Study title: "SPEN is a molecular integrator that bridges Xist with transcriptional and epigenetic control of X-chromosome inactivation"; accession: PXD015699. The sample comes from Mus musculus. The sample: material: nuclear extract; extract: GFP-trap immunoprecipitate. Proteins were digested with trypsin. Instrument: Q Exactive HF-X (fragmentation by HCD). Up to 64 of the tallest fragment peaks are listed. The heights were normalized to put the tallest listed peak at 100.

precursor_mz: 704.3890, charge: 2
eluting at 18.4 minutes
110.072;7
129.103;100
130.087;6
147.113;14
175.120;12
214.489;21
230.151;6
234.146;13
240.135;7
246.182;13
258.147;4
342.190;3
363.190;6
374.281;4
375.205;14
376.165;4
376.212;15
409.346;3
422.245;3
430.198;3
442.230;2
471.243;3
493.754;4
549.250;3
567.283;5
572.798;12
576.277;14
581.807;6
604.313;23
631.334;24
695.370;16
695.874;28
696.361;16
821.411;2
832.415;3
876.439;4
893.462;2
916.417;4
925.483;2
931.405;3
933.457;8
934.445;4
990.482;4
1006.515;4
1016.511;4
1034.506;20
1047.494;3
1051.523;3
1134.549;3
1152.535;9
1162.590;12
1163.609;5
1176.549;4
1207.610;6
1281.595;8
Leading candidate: AGGRVYGNTGTKVK
Reliability: firm
Modified residues: none
Molecular formula: C60H102N20O19
Calculated monoisotopic mass: 1406.7630 Da
Mass error: +0.3 ppm
Share of listed intensity explained: 57%
Backbone bonds with an ion: 7 of 13
Organism: Mus musculus
Order taken from the database: A1-R4, V5-Y6, G7-T9
Peaks accounted for:
mz,ion
129.103,y1-18
130.087,y1-17
147.113,y1
246.182,y2
342.190,b4
374.281,y3
572.798,b12-18^2
581.807,b12^2
604.313,b6
631.334,b13^2
695.370,parent-18^2
695.874,parent-17^2
876.439,b9
916.417,b10-17
933.457,b10
1006.515,a11
1016.511,b11-18
1034.506,b11
1162.590,b12
Looks chimeric with: KEGSDQTTSIESK, 2+, precursor 705.34. Ions: y2 234.146, b2 258.147, y3 363.190, y8 893.462, b10 1047.494, y11 1152.535, b11 1176.549